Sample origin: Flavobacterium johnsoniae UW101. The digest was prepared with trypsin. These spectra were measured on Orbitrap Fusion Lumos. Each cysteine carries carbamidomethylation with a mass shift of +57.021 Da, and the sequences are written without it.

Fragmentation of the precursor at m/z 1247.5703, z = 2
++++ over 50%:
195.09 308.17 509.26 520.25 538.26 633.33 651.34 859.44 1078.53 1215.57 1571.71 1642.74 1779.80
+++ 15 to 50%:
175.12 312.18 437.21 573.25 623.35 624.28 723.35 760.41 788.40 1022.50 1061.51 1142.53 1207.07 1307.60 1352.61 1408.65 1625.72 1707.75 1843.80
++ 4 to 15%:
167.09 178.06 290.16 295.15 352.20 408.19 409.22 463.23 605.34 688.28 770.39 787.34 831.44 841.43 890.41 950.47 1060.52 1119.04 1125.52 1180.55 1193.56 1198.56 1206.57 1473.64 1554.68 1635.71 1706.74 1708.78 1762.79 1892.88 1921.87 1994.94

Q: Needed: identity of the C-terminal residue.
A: The residue is arginine (R).

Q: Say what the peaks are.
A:
- 175.12: y1
- 312.18: y2
- 573.25: y4
- 688.28: y5
- 787.34: y6
- 1142.53: y9
- 1635.71: y13
- 1706.74: y14
- 1843.80: y15
- 195.09: b2
- 308.17: b3
- 437.21: b4
- 538.26: b5
- 651.34: b6
- 788.40: b7
- 859.44: b8
- 1022.50: b9
- 1352.61: b12
- 295.15: y2-NH3
- 509.26: y4-CH4SO
- 624.28: y5-CH4SO
- 723.35: y6-CH4SO
- 950.47: y8-CH4SO
- 1078.53: y9-CH4SO
- 1193.56: y10-CH4SO
- 1307.60: y11-CH4SO
- 1408.65: y12-CH4SO
- 1571.71: y13-CH4SO
- 1642.74: y14-CH4SO
- 1779.80: y15-CH4SO
- 1892.88: y16-CH4SO
- 290.16: b3-H2O
- 520.25: b5-H2O
- 633.33: b6-H2O
- 770.39: b7-H2O
- 841.43: b8-H2O
- 167.09: a2
- 409.22: a4
- 623.35: a6
- 760.41: a7
- 831.44: a8
- 1215.57: parent-CH4SO²⁺
- 352.20: internal TIH
- 1707.75: y14 iso1

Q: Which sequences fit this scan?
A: GHLETIHAYTNDQNLVDNM[Oxidation]HR
Match confidence: firm

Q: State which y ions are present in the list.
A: y1, y2, y4, y5, y6, y9, y13, y14 and y15.